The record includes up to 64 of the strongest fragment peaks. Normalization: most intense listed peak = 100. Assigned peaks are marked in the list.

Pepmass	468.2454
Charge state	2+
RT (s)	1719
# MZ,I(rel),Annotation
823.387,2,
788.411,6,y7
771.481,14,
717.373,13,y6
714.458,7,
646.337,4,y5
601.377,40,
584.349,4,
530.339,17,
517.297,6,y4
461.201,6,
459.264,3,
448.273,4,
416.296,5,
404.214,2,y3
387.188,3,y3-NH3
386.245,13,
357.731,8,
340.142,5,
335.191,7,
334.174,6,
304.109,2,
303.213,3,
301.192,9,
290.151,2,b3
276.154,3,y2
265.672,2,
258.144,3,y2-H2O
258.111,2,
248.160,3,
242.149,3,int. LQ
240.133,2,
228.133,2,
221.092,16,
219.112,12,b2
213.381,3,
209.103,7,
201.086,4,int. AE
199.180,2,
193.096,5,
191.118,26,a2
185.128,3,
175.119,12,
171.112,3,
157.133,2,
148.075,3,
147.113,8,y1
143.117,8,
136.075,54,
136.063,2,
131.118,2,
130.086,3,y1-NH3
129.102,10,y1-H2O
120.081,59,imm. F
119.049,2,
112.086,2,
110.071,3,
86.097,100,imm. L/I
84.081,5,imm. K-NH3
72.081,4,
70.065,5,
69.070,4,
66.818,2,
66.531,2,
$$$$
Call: FAAELQEK (almost certain)
Modified residues: none | Molecular formula: C42H66N10O14 | Theoretical neutral mass: 934.4760 Da | Precursor mass error: +0.3 ppm | Explained intensity: 47% | Neutral mass: 934.476 Da | Stretches of unproven order: none

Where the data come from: Source organism: Maribacter sp. MAR_2009_72. Experimental condition: strain: MAR_2009_72 (DSM 29384); material: cells; medium: HaHa_100V with 0.3 g/L casamino acids; treatment: galactose; dose: 2 g/L; time: harvest at OD600 0.25. Cleavage enzyme: trypsin. Instrument and fragmentation method: Q Exactive HF, HCD.